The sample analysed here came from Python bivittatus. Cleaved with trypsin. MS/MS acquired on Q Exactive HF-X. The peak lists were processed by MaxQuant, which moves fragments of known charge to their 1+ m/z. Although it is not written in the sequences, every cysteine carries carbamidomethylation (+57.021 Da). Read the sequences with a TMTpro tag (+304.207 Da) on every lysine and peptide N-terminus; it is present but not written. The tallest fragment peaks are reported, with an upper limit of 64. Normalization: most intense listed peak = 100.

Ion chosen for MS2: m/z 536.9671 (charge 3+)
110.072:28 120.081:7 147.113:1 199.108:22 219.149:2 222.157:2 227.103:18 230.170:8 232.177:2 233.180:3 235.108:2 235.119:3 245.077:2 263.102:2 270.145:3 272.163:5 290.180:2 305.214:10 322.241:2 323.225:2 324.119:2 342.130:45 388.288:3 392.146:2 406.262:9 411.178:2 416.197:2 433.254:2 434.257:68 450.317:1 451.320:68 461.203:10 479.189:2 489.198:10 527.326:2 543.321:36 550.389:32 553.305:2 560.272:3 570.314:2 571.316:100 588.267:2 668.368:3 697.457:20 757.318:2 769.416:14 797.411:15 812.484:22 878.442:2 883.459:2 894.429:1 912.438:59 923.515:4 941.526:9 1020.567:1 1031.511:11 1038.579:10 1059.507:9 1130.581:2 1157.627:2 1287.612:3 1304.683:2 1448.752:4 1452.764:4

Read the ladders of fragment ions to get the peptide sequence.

The precursor m/z of 536.9671 at charge 3+ translates to a neutral mass of 1607.879 Da.

y series, C-terminal residue first, counted from water plus a proton (19.018):
y1 451.320: +432.302 = K(+304.21)
y2 550.389: +99.069 = V
y3 697.457: +147.068 = F
y4 812.484: +115.027 = D
y5 941.526: +129.042 = E
y6 1038.579: +97.053 = P
Subtracting the last y ion from MH+: 570.31 = a gap that could be E + H, after taking off the terminal +304.21

Take a proton (1.007) as the start and read the b series from the N-terminus:
b1 434.257: +433.250 = E with the terminal +304.21
b2 571.316: +137.059 = H
b3 668.368: +97.052 = P
b4 797.411: +129.043 = E
b5 912.438: +115.027 = D
b6 1059.507: +147.069 = F
Subtract the last b ion from the whole peptide (MH+, less water): 531.37 = a gap that could be K(+304.21) + V

The matched peptide is EHPEDFVK, calculated mass 1607.880 Da.

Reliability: firm
Labelled peaks:
- Imm-H, 110.072
- Imm-F, 120.081
- int. PE-CO, 199.108
- int. PE, 227.103
- int. DF-CO, 235.108
- int. HP, 235.119
- int. ED, 245.077
- int. DF, 263.102
- cleaved tag, 305.214
- int. PED-H2O, 324.119
- int. PED, 342.130
- int. EDF, 392.146
- a1, 406.262
- b1, 434.257
- y1, 451.320
- int. HPED, 479.189
- int. PEDF, 489.198
- a2, 543.321
- y2, 550.389
- b2-H2O, 553.305
- b2, 571.316
- int. PEDFV, 588.267
- b3, 668.368
- y3, 697.457
- a4, 769.416
- b4, 797.411
- y4, 812.484
- b5-H2O, 894.429
- b5, 912.438
- y5-H2O, 923.515
- y5, 941.526
- y6-H2O, 1020.567
- a6, 1031.511
- y6, 1038.579
- b6, 1059.507
- y7-H2O, 1157.627